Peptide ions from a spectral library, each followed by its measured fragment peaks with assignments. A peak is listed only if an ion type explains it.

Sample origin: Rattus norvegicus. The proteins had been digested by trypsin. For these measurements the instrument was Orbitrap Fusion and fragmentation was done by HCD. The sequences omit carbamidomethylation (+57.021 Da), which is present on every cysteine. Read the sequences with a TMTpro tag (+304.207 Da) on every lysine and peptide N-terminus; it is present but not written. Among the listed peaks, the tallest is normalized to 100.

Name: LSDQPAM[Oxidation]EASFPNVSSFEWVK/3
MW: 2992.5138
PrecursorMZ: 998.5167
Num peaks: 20
120.081 14 F immonium
184.108 7 int PN-CO
212.103 45 int PN
305.215 17 intact tag
311.171 14 int PNV
390.304 9 a1
418.299 28 b1
451.320 100 y1
505.331 13 b2
550.389 54 y2
620.358 69 b3
720.421 10 a4
736.468 32 y3
748.417 82 b4
865.511 14 y4
916.506 19 b6
1012.579 7 y5
1099.613 6 y6
1186.645 7 y7
1199.624 10 b9-CH4SO
Posterior probability: 99%

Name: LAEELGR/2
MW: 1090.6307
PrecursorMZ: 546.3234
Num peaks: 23
157.109 9 y1-H2O
158.093 57 y1-NH3
175.119 87 y1
201.087 19 int AE
215.114 29 y2-NH3
232.141 16 y2
259.093 9 int EE
305.214 23 intact tag
328.198 18 y3-NH3
330.129 30 int AEE
345.225 100 y3
390.304 21 a1
418.299 51 b1
443.214 11 int AEEL
456.258 13 y4-H2O
474.267 58 y4
489.336 33 b2
590.384 8 a3
603.309 10 y5
618.379 44 b3
674.348 23 y6
719.428 11 a4
747.422 62 b4
Posterior probability: 85%
Could also be: IAEELGR, 10%

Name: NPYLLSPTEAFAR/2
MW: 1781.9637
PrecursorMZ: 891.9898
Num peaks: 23
120.081 8 F immonium
158.093 10 y1-NH3
175.119 34 y1
233.129 10 int PY-CO
246.156 8 y2
261.124 13 int PY
305.214 24 intact tag
374.208 10 int PYL
391.263 35 a1
393.225 9 y3
399.187 11 int PTEA
419.258 100 b1
464.262 42 y4
651.378 12 a3
679.375 26 b3
791.407 21 y7
792.457 30 b4
878.438 23 y8
905.540 9 b5
991.521 24 y9
992.571 9 b6
1104.604 15 y10
1364.721 49 y12
Posterior probability: 99%

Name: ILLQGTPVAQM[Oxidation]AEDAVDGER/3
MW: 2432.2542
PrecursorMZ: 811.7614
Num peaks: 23
169.134 28 int PV-CO
175.119 36 y1
186.087 7 int QG
197.128 18 int PV
242.150 11 int LQ
268.165 9 int PVA
305.214 24 intact tag
361.183 90 y3
390.303 25 a1
418.298 66 b1
476.210 8 y4
531.382 100 b2
616.471 8 a3
644.467 59 b3
646.315 37 y6
761.342 21 y7
772.524 18 b4
829.545 17 b5
912.581 10 b6-H2O
930.595 13 b6
961.424 13 y9
1243.557 19 y12-CH4SO
1439.675 13 y14-CH4SO
Posterior probability: 99%

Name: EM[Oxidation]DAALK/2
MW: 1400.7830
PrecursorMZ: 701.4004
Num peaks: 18
305.214 31 intact tag
406.263 30 a1
434.257 58 b1
451.320 100 y1
517.295 10 b2-CH4SO
564.404 46 y2
632.322 79 b3-CH4SO
635.442 26 y3
669.400 87 prec-CH4SO++
696.320 15 b3
703.359 40 b4-CH4SO
706.479 55 y4
767.356 10 b4
774.396 66 b5-CH4SO
838.395 14 b5
887.480 35 b6-CH4SO
904.544 21 y6-CH4SO
951.479 6 b6
Posterior probability: 99%